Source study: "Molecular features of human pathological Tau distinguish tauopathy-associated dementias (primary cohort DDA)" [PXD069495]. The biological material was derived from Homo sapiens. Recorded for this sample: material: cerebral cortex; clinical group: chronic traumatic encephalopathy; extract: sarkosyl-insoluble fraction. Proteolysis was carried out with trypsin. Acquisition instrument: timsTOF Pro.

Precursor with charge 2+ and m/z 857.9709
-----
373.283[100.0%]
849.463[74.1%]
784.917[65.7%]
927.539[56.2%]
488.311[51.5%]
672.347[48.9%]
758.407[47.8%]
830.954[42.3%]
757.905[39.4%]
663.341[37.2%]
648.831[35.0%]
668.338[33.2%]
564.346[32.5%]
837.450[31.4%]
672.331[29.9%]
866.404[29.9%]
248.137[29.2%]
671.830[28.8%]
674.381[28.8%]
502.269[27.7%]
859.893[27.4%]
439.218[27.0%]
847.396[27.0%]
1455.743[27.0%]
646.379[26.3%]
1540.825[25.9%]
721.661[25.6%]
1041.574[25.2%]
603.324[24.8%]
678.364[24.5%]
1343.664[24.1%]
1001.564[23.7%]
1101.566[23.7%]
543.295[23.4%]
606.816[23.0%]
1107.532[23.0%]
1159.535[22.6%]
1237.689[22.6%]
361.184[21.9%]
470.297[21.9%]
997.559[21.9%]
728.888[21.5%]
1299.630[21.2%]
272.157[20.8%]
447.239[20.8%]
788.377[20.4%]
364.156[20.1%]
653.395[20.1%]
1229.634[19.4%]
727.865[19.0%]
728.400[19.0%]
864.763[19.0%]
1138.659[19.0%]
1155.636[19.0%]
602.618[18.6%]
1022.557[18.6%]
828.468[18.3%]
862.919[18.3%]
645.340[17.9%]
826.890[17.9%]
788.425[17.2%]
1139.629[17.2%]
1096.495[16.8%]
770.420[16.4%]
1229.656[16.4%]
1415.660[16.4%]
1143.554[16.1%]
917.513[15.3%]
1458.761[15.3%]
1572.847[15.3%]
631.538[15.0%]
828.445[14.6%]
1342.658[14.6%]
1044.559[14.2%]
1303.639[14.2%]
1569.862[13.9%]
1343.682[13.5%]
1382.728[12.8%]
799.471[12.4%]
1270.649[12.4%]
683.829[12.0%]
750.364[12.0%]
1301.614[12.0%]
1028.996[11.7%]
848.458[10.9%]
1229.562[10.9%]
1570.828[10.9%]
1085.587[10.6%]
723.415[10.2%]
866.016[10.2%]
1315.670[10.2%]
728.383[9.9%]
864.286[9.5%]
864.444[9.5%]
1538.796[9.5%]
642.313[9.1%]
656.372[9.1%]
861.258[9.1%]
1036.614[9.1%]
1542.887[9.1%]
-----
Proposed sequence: SLATTRPTVNADDLLK (confident, 99%)
Modifications: none | Molecular formula: C73H127N21O26 | Precursor error: +0.7 ppm | Matched intensity: 34% | Cleavages seen: 11 of 15 | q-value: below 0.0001 | From protein: Vacuolar protein sorting-associated protein 4A (VPS4A, Q9UN37) | Position in protein: 410-425 | Neutral mass: 1713.927 Da | Stretches of unproven order: S1-L2, T4-R6, P7-T8
Ions assigned: b3 272.157; y3 373.283; y4-H2O 470.297; y4 488.311; y10^2 543.295; y5 603.324; y6-H2O 656.372; b13^2 671.830; b13^2 iso1 672.331; y6 674.381; b14^2 728.383; y14^2 757.905; y14^2 iso1 758.407; y7-H2O 770.420; b15^2 784.917; y7 788.425; b8 828.468; precursor-NH3^2 849.463; b9 927.539; b10 1041.574; y10 1085.587; b13 1342.658; b14 1455.743